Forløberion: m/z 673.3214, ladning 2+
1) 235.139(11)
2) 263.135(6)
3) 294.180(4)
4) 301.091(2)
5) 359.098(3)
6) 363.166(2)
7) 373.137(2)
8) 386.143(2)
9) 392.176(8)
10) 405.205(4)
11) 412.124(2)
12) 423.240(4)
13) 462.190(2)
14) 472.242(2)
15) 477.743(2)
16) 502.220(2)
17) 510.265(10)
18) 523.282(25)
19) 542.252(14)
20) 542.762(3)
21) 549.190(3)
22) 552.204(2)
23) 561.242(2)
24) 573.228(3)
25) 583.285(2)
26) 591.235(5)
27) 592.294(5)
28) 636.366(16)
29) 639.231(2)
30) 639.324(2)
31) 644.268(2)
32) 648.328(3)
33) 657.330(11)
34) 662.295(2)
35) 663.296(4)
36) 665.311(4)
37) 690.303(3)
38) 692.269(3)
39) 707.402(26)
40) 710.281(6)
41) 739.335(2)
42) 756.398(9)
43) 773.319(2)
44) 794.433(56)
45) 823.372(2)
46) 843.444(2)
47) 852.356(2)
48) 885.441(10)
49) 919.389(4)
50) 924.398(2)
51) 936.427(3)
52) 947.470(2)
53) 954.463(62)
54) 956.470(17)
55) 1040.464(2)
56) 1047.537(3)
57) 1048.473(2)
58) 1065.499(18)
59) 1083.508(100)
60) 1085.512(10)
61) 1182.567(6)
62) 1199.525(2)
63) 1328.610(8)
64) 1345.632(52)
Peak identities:
294.180 → y_2 +FK
523.282 → y_4 +TQ
636.366 → y_5 +L
707.402 → y_6 +A
794.433 → y_7 +S
954.463 → y_8 +C[Carbamidomethyl]
477.743 → y_8²⁺
1083.508 → y_9 +E
542.252 → y_9²⁺
1182.567 → y_10 +V
263.135 → b_2 +YV
392.176 → b_3 +E
552.204 → b_4 +C[Carbamidomethyl]
639.231 → b_5 +S
710.281 → b_6 +A
823.372 → b_7 +L
924.398 → b_8 +T
1199.525 → b_10 +QF
405.205 → y_3-NH3
1065.499 → y_9-H2O
583.285 → y_10-NH3²⁺
692.269 → b_6-H2O
235.139 → a_2
1345.632 → prec
Candidates, best first: {"YVEC[Carbamidomethyl]SALTQFK": "firm, 99%"}
PTMs: carbamidomethylation on C4 | Matched intensity: 73% | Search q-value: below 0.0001 | Source protein: Cell division control protein 42 homolog (PDIGIT_LOCUS10468, A0A9W4XTT2) | Residues: 156-166 | Taxon: Periconia digitata | Precursor neutral mass: 1344.628 Da | Order not shown by the fragments: none
Apparently also in the isolation window: ADGFAEVFPEHK, charge 2, m/z 673.82; its peaks: y_4 510.265, b_6 591.235, y_5 657.330, b_7 690.303, y_6 756.398, y_7 885.441, y_8 956.470

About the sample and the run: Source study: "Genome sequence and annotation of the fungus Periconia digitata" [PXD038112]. The material is from Periconia digitata. Proteins were digested with trypsin. The instrument used was timsTOF Pro.